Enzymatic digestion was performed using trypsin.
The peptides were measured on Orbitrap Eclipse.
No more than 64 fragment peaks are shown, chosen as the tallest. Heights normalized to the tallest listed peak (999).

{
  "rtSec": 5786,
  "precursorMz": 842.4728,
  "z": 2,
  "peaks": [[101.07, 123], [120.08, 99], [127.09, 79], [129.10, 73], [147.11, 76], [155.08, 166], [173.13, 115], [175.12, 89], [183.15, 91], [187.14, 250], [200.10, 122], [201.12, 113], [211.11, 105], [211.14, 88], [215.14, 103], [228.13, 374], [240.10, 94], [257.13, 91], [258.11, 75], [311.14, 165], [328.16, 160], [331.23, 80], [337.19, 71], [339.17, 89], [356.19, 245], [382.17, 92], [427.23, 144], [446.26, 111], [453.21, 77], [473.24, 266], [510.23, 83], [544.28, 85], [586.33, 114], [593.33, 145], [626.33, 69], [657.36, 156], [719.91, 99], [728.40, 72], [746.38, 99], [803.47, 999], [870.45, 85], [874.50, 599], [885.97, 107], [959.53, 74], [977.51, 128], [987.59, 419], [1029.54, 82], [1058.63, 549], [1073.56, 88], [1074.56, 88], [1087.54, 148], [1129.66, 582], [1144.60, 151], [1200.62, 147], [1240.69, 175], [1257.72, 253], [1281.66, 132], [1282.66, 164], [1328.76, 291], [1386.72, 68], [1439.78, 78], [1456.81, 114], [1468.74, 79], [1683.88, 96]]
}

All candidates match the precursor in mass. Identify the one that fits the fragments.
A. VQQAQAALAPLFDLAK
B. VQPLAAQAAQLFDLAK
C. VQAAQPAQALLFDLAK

VQQAQAALAPLFDLAK, labeled A. Matching the b and y ions to the spectrum gives 16 for A, 6 for B and 6 for C.

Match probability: 99%
Ions assigned: 101.07 immonium Q, 120.08 immonium F, 129.10 y1-H2O, 147.11 y1, 183.15 internal-PL-CO, 200.10 internal-QA, 201.12 y2-NH3, 211.11 b2-NH3, 211.14 internal-PL, 228.13 b2, 257.13 internal-QQ, 328.16 internal-QQA, 331.23 y3, 339.17 b3-NH3, 356.19 b3, 427.23 b4, 446.26 y4, 473.24 internal-PLFD, 586.33 internal-PLFDL, 593.33 y5, 626.33 b6, 657.36 internal-PLFDLA, 719.91 y14-H2O++, 803.47 y7, 874.50 y8, 987.59 y9, 1058.63 y10, 1129.66 y11, 1240.69 y12-NH3, 1257.72 y12, 1328.76 y13, 1439.78 y14-NH3, 1456.81 y14